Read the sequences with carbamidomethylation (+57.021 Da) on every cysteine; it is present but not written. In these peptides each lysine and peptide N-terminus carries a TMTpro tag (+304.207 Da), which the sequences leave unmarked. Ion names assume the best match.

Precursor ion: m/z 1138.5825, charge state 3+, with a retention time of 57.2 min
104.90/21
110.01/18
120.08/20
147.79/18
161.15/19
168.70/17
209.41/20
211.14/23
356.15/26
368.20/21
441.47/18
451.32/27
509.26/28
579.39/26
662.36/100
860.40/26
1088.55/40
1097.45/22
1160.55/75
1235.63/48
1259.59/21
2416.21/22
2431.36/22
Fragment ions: 1160.55 y10, 1259.59 y11, 662.36 b3, 1088.55 b7, 1235.63 b8, 211.14 internal-PL, 356.15 internal-PEE, 368.20 internal-PGAAA, 120.08 immonium F
Candidate peptides:
1) EEVPEEAFPGAAAPLLTQVPTVEAPEMMR | 60%

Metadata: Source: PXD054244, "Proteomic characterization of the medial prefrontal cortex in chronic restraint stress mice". Organism: Mus musculus. Digestion enzyme: trypsin. Run on Orbitrap Fusion Lumos.